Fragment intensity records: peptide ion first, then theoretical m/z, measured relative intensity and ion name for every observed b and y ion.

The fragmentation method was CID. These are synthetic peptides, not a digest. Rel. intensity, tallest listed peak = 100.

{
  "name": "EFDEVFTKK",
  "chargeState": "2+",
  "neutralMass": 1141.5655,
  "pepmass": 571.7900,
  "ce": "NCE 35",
  "mz": [262.166, 275.208, 277.118, 311.700, 376.221, 376.255, 392.145, 433.735, 507.269, 521.188, 523.324, 620.256, 622.392, 751.435, 767.325, 866.462, 868.372, 996.467, 1013.530],
  "h": [1, 11, 9, 1, 75, 75, 9, 33, 77, 11, 98, 12, 63, 60, 6, 100, 9, 21, 2],
  "label": ["y(4)++", "y(2)", "b(2)", "y(5)++", "y(6)++", "y(3)", "b(3)", "y(7)++", "y(8)++", "b(4)", "y(4)", "b(5)", "y(5)", "y(6)", "b(6)", "y(7)", "b(7)", "b(8)", "y(8)"]
}

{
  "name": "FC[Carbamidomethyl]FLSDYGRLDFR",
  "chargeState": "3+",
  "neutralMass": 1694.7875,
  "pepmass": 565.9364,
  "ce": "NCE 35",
  "mz": [175.119, 219.111, 308.106, 322.187, 382.214, 437.214, 455.175, 463.746, 521.259, 550.298, 573.755, 621.317, 630.298, 655.291, 687.811, 694.852, 706.399, 761.345, 763.421, 770.318, 774.867, 926.484, 933.381, 990.403, 1128.543],
  "h": [1, 1, 17, 25, 1, 1, 6, 10, 5, 2, 1, 19, 1, 1, 16, 100, 1, 1, 1, 2, 9, 1, 1, 1, 1],
  "label": ["y(1)", "y(3)++", "b(2)", "y(2)", "y(6)++", "y(3)", "b(3)", "y(7)++", "y(8)++", "y(4)", "b(9)++", "y(10)++", "b(10)++", "b(5)", "b(11)++", "y(11)++", "y(5)", "b(12)++", "y(6)", "b(6)", "y(12)++", "y(7)", "b(7)", "b(8)", "y(9)"]
}

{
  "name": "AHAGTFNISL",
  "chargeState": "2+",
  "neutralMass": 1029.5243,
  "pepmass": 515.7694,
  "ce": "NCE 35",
  "mz": [209.103, 219.134, 280.140, 293.143, 332.218, 337.162, 350.164, 406.706, 438.210, 446.261, 450.222, 480.251, 585.278, 593.329, 694.377, 699.321, 751.398, 812.405, 822.436, 899.437],
  "h": [1, 53, 1, 1, 6, 1, 2, 25, 2, 3, 77, 1, 5, 2, 1, 18, 1, 100, 2, 22],
  "label": ["b(2)", "y(2)", "b(3)", "b(6)++", "y(3)", "b(4)", "b(7)++", "b(8)++", "b(5)", "y(4)", "b(9)++", "y(9)++", "b(6)", "y(5)", "y(6)", "b(7)", "y(7)", "b(8)", "y(8)", "b(9)"]
}

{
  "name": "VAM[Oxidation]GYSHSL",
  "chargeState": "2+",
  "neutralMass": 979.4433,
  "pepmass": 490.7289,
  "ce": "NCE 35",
  "mz": [171.113, 219.134, 222.116, 318.148, 332.158, 356.193, 375.170, 381.666, 405.676, 425.182, 441.195, 443.225, 538.233, 606.288, 625.265, 663.310, 762.324, 810.345, 849.356, 881.382],
  "h": [9, 4, 1, 8, 1, 5, 6, 2, 100, 17, 32, 18, 9, 9, 1, 55, 5, 42, 2, 8],
  "label": ["b(2)", "y(2)", "y(4)++", "b(3)", "y(6)++", "y(3)", "b(4)", "b(7)++", "y(7)++", "b(8)++", "y(8)++", "y(4)", "b(5)", "y(5)", "b(6)", "y(6)", "b(7)", "y(7)", "b(8)", "y(8)"]
}

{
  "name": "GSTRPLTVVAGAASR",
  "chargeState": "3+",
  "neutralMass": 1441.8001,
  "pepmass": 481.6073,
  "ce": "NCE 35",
  "mz": [145.061, 167.098, 175.119, 202.616, 231.127, 246.108, 262.151, 266.646, 306.677, 316.180, 333.188, 357.201, 365.714, 402.210, 404.225, 406.735, 416.238, 456.269, 461.247, 491.788, 499.262, 520.298, 521.306, 532.284, 555.817, 591.336, 599.357, 612.346, 631.352, 634.852, 649.881, 693.397, 713.394, 730.421, 812.462, 831.468, 911.531, 982.568, 1110.627],
  "h": [1, 1, 2, 1, 1, 1, 9, 7, 1, 11, 14, 1, 2, 2, 17, 14, 1, 50, 100, 76, 1, 19, 13, 34, 17, 12, 1, 2, 7, 11, 1, 1, 2, 1, 12, 1, 5, 1, 1],
  "label": ["b(2)", "y(3)++", "y(1)", "y(4)++", "y(5)++", "b(3)", "y(2)", "y(6)++", "b(6)++", "y(7)++", "y(3)", "b(7)++", "y(8)++", "b(4)", "y(4)", "b(8)++", "y(9)++", "b(9)++", "y(5)", "b(10)++", "b(5)", "b(11)++", "y(11)++", "y(6)", "b(12)++", "b(13)++", "y(12)++", "b(6)", "y(7)", "b(14)++", "y(13)++", "y(14)++", "b(7)", "y(8)", "b(8)", "y(9)", "b(9)", "b(10)", "b(12)"]
}

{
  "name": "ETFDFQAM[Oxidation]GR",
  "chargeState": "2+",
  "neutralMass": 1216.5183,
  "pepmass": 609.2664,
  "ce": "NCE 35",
  "mz": [175.119, 231.098, 232.140, 289.639, 363.174, 378.166, 379.176, 420.687, 450.213, 493.193, 494.221, 544.745, 578.271, 640.261, 725.340, 768.320, 839.357, 840.367, 986.392, 987.435, 1043.414, 1088.483],
  "h": [1, 2, 23, 1, 4, 2, 33, 2, 100, 6, 38, 3, 77, 6, 42, 7, 5, 28, 5, 18, 1, 1],
  "label": ["y(1)", "b(2)", "y(2)", "y(5)++", "y(6)++", "b(3)", "y(3)", "y(7)++", "y(4)", "b(4)", "y(8)++", "y(9)++", "y(5)", "b(5)", "y(6)", "b(6)", "b(7)", "y(7)", "b(8)", "y(8)", "b(9)", "y(9)"]
}